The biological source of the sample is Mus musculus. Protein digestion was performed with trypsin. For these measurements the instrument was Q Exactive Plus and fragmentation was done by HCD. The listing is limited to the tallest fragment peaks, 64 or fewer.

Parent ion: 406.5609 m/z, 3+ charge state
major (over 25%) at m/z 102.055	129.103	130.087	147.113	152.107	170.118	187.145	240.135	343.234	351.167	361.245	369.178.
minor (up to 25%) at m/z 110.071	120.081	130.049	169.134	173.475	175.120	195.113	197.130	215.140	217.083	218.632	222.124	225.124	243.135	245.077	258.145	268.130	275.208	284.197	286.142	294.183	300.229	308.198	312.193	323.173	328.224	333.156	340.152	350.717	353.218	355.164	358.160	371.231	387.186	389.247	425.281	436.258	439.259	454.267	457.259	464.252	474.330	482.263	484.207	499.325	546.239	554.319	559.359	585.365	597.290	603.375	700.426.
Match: EKELDELK(+86.04)K
Confidence: 90%
Modifications: hydroxyisobutyrylation on K8
Monoisotopic mass: 1216.6551 Da
Precursor error: +4.7 ppm
Cleavages seen: 6 of 8
Protein: Sodium/potassium-transporting ATPase subunit alpha-2 (Atp1a2, Q6PIE5)
Location: 27-35
Species: Mus musculus
Observed mass: 1216.661 Da
Stretches of unproven order: E1-K2, L4-D5
Labelled peaks: [(102.055, "a1"), (129.103, "y1-H2O"), (130.087, "y1-NH3"), (147.113, "y1"), (240.135, "b2-H2O"), (258.145, "b2"), (340.152, "int(ELD-H2O)"), (343.234, "y2-H2O"), (353.218, "int(KEL-H2O)"), (358.160, "int(ELD)"), (361.245, "y2"), (369.178, "b3-H2O"), (371.231, "int(KEL)"), (387.186, "b3"), (474.330, "y3"), (482.263, "b4-H2O"), (585.365, "y4-H2O"), (597.290, "b5-H2O"), (603.375, "y4")]